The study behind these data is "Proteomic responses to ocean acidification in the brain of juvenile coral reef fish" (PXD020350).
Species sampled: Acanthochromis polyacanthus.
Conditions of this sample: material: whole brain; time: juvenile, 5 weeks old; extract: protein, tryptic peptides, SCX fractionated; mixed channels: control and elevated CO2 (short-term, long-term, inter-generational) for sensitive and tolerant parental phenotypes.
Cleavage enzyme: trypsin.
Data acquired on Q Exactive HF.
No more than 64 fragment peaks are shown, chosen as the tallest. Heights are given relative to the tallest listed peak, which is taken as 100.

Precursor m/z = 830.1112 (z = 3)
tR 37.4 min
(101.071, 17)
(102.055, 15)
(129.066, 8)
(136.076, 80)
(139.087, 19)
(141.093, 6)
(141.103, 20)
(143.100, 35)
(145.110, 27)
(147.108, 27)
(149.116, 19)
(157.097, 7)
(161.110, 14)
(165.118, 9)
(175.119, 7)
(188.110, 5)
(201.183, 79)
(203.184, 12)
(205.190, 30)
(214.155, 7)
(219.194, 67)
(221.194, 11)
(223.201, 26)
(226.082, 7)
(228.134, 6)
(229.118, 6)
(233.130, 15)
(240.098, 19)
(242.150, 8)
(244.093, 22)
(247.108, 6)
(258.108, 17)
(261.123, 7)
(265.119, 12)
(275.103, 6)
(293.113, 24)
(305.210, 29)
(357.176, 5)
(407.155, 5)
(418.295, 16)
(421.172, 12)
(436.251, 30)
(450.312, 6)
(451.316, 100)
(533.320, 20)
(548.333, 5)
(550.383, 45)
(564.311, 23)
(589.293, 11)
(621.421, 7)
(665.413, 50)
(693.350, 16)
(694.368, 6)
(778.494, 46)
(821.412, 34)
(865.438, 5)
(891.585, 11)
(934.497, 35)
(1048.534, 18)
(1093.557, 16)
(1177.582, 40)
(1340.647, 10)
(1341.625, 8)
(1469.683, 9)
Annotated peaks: y1 +K[iTRAQ8plex] (451.32), y2 +V (550.38), y3 +D (665.41), y4 +L (778.49), y5 +L (891.59), b1 +[iTRAQ8plex]-M (436.25), b2 +Q (564.31), b3 +E (693.35), b4 +Q (821.41), b5 +L (934.50), b6 +N (1048.53), b7 +E (1177.58), b8 +Y (1340.65), b9 +E (1469.68), int QL-CO (214.16), int NE-H2O (226.08), int LN (228.13), int LD (229.12), int QE-H2O (240.10), int QL (242.15), int NE (244.09), int QE (258.11), int EY-CO (265.12), int EY-H2O (275.10), int EY (293.11), int LNE (357.18), int NEY (407.16), int YEQ (421.17), imm(Q) (101.07), imm(E) (102.06), imm(Y) (136.08), tag ion (305.21)
Putative peptide: [iTRAQ8plex]-MQEQLNEYEQLLDVK[iTRAQ8plex] (confidence 0.99)
Elemental formula: C95[13C]14H178N26[15N]2O35S
Calculated monoisotopic mass: 2487.3140 Da
Precursor mass error: -0.9 ppm
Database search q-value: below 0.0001
Protein: Lamin B1 (A0A3Q1GBL5)
Taxon: Acanthochromis polyacanthus
Residues the ladder does not order: none